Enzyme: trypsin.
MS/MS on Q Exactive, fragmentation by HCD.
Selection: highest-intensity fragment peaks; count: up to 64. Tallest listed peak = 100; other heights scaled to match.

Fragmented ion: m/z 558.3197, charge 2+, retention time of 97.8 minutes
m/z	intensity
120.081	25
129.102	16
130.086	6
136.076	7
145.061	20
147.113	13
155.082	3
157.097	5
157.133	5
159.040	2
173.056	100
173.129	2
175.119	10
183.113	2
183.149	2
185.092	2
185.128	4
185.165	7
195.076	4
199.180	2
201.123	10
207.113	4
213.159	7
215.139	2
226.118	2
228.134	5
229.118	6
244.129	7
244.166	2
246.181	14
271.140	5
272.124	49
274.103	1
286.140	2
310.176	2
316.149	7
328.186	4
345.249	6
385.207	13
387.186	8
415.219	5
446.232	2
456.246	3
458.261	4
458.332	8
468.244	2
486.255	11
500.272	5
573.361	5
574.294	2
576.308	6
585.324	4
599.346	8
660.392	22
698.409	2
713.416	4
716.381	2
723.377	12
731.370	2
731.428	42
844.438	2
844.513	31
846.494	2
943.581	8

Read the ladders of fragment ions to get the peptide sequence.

The precursor's neutral mass is 1114.625 Da, given m/z 558.3197 and charge 2+.

y ladder from the C-terminus, baseline water + proton = 19.018:
y1 147.113: +128.095 = K
y2 246.181: +99.068 = V
y3 345.249: +99.068 = V
y4 458.332: +113.083 = L/I
y5 573.361: +115.029 = D
y6 660.392: +87.031 = S
y7 731.428: +71.036 = A
y8 844.513: +113.085 = L/I
y9 943.581: +99.068 = V
Whole peptide (MH+) minus the last y ion: 172.05 = possibly D + G

The b-ion series, read from the N-terminus, with a start of 1.007 (one proton):
b? 173.056: +172.049 = possibly D + G
b? 272.124: +99.068 = V
b? 385.207: +113.083 = L/I
b? 456.246: +71.039 = A

Together the steps give [172.049]VLASDLVVK, with each open stretch written as its mass. Leu and Ile weigh the same, so both are written L.

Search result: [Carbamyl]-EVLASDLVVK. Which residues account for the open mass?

- [Carbamyl]-E: calculated 172.048, observed 172.049
The whole peptide comes to 1114.623 Da, against 1114.625 measured.

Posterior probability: 90%
Identified fragments:
y(1)-H2O: 129.10
y(1)-NH3: 130.09
a(1): 145.06
y(1): 147.11
LA-CO internal: 157.13
b(1): 173.06
LA internal: 185.13
VL-CO internal: 185.17
DL-CO internal: 201.12
VL internal: 213.16
DL internal: 229.12
a(2): 244.13
y(2): 246.18
b(2): 272.12
ASD internal: 274.10
SDL internal: 316.15
DLV internal: 328.19
y(3): 345.25
b(3): 385.21
LASD internal: 387.19
SDLV internal: 415.22
b(4): 456.25
y(4): 458.33
y(5): 573.36
y(6): 660.39
y(7)-H2O: 713.42
y(7): 731.43
y(8): 844.51
y(9): 943.58